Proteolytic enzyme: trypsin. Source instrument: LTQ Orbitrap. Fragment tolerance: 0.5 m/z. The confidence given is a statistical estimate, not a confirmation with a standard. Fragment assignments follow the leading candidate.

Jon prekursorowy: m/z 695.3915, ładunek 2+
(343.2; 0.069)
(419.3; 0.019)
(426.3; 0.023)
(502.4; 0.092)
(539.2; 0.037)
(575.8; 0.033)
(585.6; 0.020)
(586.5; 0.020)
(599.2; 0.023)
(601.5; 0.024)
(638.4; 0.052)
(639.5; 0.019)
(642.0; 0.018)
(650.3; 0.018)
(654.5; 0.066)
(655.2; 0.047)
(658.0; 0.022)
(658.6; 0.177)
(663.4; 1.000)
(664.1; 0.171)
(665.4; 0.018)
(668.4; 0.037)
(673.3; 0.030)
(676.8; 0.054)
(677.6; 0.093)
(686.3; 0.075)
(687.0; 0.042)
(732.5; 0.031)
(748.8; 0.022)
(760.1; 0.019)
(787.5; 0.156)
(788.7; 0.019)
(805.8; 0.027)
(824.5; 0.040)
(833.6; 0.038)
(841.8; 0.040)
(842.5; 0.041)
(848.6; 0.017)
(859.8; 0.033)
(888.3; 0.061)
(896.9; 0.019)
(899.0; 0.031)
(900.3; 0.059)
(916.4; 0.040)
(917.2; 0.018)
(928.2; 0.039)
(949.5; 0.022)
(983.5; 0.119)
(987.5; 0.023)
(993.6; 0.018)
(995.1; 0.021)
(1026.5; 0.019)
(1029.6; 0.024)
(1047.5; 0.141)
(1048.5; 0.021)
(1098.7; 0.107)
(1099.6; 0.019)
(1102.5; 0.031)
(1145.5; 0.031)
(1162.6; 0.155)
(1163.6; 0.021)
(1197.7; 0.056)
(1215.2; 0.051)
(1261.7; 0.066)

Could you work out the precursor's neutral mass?
It comes to 1388.768 Da, via (m/z − 1.00728) × 2.

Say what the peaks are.
502.4 y4; 601.5 y5 +V; 658.6 y6 +G; 787.5 y7 +E; 1047.5 y9 +M(+15.99)L; 1162.6 y10 +D; 1261.7 y11 +V; 343.2 b3 +KVD; 732.5 b6 +M(+15.99)LE; 888.3 b8 +GV; 1102.5 b10 +TI; 1029.6 y9-18; 1145.5 y10-17; 1197.7 b11-18; 788.7 y7+i; 1048.5 y9+i; 1163.6 y10+i

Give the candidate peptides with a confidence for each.
* KVDM(+15.99)LEGVTILR - 0.99

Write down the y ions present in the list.
y4, y5, y6, y7, y9, y10 and y11.

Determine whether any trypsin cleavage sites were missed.
The chain stayed uncut after K1, which makes 1.

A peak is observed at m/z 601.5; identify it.
The ion y5 accounts for m/z 601.5: the last 5 residues (VTILR), charge 1+.